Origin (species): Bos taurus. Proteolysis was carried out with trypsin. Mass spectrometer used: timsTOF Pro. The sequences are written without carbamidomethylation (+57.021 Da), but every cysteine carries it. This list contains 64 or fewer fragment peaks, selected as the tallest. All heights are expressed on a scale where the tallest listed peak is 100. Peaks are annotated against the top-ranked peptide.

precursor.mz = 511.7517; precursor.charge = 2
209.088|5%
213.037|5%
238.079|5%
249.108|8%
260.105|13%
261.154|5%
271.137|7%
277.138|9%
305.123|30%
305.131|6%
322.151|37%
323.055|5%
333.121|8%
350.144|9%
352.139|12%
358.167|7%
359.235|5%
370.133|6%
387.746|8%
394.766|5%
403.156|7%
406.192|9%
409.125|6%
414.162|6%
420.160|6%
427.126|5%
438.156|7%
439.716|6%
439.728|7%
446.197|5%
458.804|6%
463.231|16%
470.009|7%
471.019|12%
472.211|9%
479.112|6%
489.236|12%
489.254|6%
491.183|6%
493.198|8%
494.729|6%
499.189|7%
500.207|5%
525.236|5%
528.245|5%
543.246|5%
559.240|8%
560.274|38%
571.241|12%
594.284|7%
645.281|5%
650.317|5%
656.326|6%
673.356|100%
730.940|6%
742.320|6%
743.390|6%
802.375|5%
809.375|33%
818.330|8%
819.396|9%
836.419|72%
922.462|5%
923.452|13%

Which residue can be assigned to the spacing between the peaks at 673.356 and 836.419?
Between the peaks lies a gap of 163.063, matching tyrosine (Y), for which the residue mass is 163.063.

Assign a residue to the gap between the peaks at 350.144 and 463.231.
Gap 113.087: leucine or isoleucine (L/I), residue mass 113.084.

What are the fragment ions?
- y2, 261.154
- y4, 489.236
- y5, 560.274
- y6, 673.356
- y7, 836.419
- b2, 350.144
- b3, 463.231
- y3-NH3, 358.167
- y4-NH3, 472.211
- y5-NH3, 543.246
- y6-NH3, 656.326
- y7-NH3, 819.396
- a2, 322.151

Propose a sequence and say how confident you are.
WYLANNNK
Probability: 99%

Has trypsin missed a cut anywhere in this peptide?
It has none.

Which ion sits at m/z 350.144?
The ion b2 accounts for m/z 350.144: the first 2 residues (WY), charge 1+.

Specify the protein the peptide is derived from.
Low-density lipoprotein receptor-related protein 2 (LRP2, F1N6H1), residues 2678 to 2685.